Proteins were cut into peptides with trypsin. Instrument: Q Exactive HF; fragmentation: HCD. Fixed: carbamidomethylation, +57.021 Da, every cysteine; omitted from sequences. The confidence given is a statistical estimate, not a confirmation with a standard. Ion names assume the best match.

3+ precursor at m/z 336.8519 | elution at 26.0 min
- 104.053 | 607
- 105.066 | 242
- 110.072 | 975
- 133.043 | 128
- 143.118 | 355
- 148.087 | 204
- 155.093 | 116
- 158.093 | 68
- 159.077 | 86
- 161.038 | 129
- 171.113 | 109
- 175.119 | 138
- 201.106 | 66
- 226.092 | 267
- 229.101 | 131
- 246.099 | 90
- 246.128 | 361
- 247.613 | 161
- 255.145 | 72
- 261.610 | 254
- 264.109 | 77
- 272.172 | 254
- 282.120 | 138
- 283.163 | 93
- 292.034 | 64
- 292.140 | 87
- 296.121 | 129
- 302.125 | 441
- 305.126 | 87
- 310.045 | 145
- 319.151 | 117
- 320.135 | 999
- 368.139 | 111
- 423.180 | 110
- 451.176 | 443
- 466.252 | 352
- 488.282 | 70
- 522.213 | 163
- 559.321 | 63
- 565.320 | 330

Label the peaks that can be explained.
175.12: y_1; 272.17: y_2; 466.25: y_4; 565.32: y_5; 283.16: y_5(2+); 158.09: y_1-17; 255.15: y_2-17; 133.04: a_1; 246.13: a_2; 292.14: GHP internal; 110.07: imm(H)

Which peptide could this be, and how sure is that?
CIGIVGHPR (confidence 99%)

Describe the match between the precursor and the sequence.
The calculated value is m/z 336.8518, and the resulting error is +0.4 ppm.

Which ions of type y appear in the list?
y1, y2, y4 and y5.

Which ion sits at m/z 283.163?
You are looking at y_5(2+) at m/z 283.163, which corresponds to the last 5 residues (VGHPR), charge 2+.

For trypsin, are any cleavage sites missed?
There are none.